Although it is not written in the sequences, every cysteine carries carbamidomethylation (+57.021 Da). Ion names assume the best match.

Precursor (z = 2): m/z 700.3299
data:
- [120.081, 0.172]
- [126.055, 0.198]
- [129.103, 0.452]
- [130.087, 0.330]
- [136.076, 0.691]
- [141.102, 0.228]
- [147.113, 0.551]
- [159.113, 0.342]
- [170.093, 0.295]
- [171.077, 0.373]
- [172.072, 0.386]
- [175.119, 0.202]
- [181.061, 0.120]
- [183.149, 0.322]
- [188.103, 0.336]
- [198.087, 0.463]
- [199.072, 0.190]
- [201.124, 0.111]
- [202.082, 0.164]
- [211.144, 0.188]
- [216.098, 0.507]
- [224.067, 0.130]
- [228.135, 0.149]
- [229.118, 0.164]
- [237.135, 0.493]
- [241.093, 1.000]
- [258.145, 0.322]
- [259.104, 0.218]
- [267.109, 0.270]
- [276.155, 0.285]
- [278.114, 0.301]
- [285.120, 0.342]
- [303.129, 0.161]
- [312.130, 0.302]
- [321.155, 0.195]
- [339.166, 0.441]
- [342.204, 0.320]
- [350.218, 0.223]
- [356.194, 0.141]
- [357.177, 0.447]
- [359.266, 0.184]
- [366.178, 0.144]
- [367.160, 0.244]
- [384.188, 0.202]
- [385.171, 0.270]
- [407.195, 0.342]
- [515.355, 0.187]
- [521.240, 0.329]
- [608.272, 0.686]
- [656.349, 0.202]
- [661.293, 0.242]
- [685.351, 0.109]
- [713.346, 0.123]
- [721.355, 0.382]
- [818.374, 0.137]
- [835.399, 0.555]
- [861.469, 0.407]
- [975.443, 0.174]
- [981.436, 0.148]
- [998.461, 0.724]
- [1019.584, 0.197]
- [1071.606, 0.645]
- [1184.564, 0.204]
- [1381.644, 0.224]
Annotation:
- y1-H2O, 129.103
- y1-NH3, 130.087
- Imm-Y, 136.076
- y1, 147.113
- a2, 188.103
- b2-H2O, 198.087
- b2-NH3, 199.072
- int LS, 201.124
- int SN, 202.082
- b2, 216.098
- int NL, 228.135
- y2-H2O, 258.145
- y2, 276.155
- int YN, 278.114
- b3-H2O, 285.120
- b3, 303.129
- b4-H2O, 384.188
- b4-NH3, 385.171
- y3, 407.195
- y4, 521.240
- y5, 608.272
- b6-H2O, 661.293
- y6, 721.355
- y7-NH3, 818.374
- y7, 835.399
- y8-NH3, 981.436
- y8, 998.461
- y10, 1184.564
Leading candidate: QSSVYNLSNMEK (prob. 99%)
Molecular formula: C58H94N16O22S
Calculated mass: 1398.6449 Da
Precursor neutral mass: 1398.645 Da
Order taken from the database: Q1-S2

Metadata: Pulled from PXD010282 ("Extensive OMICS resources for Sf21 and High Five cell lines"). The study covers Spodoptera frugiperda and Trichoplusia ni. Experimental condition: strain: Sf21; material: cells; extract: tryptic peptides, high pH reversed-phase prefractionated; method: MaxQuant Andromeda peak list, HCD FTMS. Enzyme: trypsin. Fragments with a clear isotope pattern were recalculated as singly charged ions.